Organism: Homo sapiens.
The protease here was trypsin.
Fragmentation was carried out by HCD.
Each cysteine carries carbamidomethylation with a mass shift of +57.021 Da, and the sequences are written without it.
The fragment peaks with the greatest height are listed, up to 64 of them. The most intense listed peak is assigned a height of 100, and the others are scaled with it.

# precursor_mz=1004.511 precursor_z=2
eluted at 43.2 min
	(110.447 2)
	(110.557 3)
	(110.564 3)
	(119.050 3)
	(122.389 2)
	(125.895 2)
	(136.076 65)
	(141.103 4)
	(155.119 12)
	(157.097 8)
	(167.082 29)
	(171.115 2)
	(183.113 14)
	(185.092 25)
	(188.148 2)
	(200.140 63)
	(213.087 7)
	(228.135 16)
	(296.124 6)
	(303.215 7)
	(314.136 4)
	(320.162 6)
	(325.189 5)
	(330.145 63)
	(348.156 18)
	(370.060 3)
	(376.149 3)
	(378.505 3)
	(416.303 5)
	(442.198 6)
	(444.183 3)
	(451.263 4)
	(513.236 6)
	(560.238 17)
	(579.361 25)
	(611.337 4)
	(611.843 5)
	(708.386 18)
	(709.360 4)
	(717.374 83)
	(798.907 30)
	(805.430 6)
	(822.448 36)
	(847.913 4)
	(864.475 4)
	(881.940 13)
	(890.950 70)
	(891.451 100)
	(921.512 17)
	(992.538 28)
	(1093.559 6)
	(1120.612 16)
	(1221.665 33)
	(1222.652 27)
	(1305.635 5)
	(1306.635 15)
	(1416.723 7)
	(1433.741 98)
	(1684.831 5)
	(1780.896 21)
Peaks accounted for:
136.08 immonium Y
157.10 int. PS-CO
167.08 int. PS-H2O
171.12 int. AV
185.09 int. PS
200.14 a2+
213.09 int. PD
228.14 b2+
296.12 int. PDT-H2O
303.22 y2+
314.14 int. PDT
325.19 b3+
330.15 int. PSY-H2O
348.16 int. PSY
376.15 int. YPD
416.30 y3+
560.24 int. PSYPD
579.36 y4+
611.34 y10++
611.84 y10++ isotope
717.37 y12++
798.91 y13++
805.43 y6-NH3+
822.45 y6+
881.94 y15-H2O++
890.95 y15++
891.45 y15++ isotope
921.51 y7+
992.54 y8+
1120.61 y9+
1221.67 y10+
1416.72 y12-NH3+
1433.74 y12+
1780.90 y15+
Match: NIPSYPDTQAVNEYLRK, high, 99%
Modified residues: none
Chemical formula: C89H138N24O29
Calculated monoisotopic mass: 2007.0062 Da
Intensity explained: 85%
Measured neutral mass: 2007.007 Da
Order not fixed by the main ion series: N1-I2, P6-D7, N12-E13, R16-K17